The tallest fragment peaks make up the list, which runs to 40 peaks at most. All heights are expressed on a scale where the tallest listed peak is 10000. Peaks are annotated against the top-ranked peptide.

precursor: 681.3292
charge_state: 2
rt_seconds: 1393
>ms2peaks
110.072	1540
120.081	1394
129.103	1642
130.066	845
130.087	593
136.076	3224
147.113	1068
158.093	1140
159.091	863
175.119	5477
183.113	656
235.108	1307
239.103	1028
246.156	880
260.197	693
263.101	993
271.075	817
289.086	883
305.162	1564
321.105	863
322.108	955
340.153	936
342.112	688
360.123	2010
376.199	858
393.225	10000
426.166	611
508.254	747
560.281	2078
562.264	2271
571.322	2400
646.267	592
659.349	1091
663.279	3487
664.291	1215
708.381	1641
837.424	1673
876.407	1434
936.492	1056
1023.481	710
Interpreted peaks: y(1) +R at 175.119 | y(2) +A at 246.156 | y(5) +PEV at 571.322 | y(6) +H at 708.381 | y(7) +E at 837.424 | y(8) +V at 936.492 | b(2) +N(+0.98)F at 263.101 | b(3) +Y at 426.166 | y(1)-17 at 158.093 | a(2) at 235.108 | Imm-H at 110.072 | Imm-F at 120.081 | Imm-Y at 136.076
Candidate peptides:
1) N(+0.98)FYVEHPEVAR: firm, 98%
Molecular formula: C62H88N16O19
Monoisotopic mass: 1360.6412 Da
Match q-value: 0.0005
Source protein: Probable ATP-dependent RNA helicase DDX17 (DDX17, Q92841)
Protein positions: 133-143
Organism: Homo sapiens
Order taken from the database: N1-F2, P7-V9

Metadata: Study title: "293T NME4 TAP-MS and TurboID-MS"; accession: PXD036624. Source organism: Homo sapiens. Experimental condition: strain: HEK293T; material: cells; treatment: bait: NME4. Protease: trypsin. The mass spectrometer used was Q Exactive HF, with HCD as the fragmentation method.